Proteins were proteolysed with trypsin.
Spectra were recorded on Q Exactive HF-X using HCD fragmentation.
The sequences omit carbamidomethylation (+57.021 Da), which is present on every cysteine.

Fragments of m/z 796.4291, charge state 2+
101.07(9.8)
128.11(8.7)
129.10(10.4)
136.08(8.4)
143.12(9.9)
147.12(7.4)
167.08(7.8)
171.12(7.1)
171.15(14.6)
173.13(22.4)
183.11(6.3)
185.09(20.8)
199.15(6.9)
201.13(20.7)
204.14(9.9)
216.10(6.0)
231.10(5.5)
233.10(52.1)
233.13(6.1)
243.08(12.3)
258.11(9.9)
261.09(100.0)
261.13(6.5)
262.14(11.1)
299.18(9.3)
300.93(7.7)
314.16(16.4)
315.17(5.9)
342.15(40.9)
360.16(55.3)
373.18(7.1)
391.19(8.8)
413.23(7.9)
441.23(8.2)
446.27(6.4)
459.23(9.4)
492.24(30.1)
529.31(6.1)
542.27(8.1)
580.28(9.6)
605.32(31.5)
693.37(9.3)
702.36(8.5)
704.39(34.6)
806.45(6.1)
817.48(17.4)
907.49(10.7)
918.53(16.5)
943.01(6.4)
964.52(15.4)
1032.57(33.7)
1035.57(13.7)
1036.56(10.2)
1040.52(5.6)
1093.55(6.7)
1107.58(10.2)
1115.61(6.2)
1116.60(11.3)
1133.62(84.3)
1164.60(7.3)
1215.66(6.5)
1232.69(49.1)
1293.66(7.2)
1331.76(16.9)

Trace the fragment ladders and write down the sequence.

The precursor m/z of 796.4291 at charge 2+ translates to a neutral mass of 1590.844 Da.

y ions, from the C-terminus, starting at water plus a proton (19.018):
y1 147.12: +128.10 = K
y2 262.14: +115.02 = D
y3 391.19: +129.05 = E
y4 492.24: +101.05 = T
y5 605.32: +113.08 = L/I
y6 704.39: +99.07 = V
y7 817.48: +113.09 = L/I
y8 918.53: +101.05 = T
y9 1032.57: +114.04 = N
y10 1133.62: +101.05 = T
y11 1232.69: +99.07 = V
y12 1331.76: +99.07 = V
Remaining mass between the last y ion and MH+: 260.09 = a gap consistent with E + M

b ladder, starting at 1.007 for a proton, read from the N-terminus:
b2 261.09: +260.08 = a gap consistent with E + M
b3 360.16: +99.07 = V
b4 459.23: +99.07 = V

So far the sequence reads [260.08 Da]VVTNTLVLTEDK, with masses in place of the unread parts. Mass does not tell L from I, so L stands for either.

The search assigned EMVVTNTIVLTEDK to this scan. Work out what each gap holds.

Gap 260.08 -> EM (260.083)
Its calculated mass is 1590.817 Da, and the precursor gives 1590.844.

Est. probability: 99%
Ions assigned:
y1: 147.12
y2: 262.14
y3: 391.19
y4: 492.24
y5: 605.32
y6: 704.39
y7: 817.48
y8: 918.53
y9: 1032.57
y10: 1133.62
y11: 1232.69
y12: 1331.76
b2: 261.09
b3: 360.16
b4: 459.23
y1-H2O: 129.10
y3-H2O: 373.18
y10-H2O: 1115.61
y10-NH3: 1116.60
y11-NH3: 1215.66
b2-H2O: 243.08
b3-H2O: 342.15
b4-H2O: 441.23
b5-H2O: 542.27
a2: 233.10
int. VV-CO: 171.15
int. VT-CO: 173.13
int. VT-H2O: 183.11
int. VV: 199.15
int. VT: 201.13
int. TN: 216.10
int. VTN: 315.17
Probably co-isolated: AVQEEAGTILSQMSK, charge 2, m/z 796.42; its peaks: b2 171.12, b3 299.18, y5 580.28, y6 693.37, y9 964.52, y10 1035.57, y11 1164.60, y12 1293.66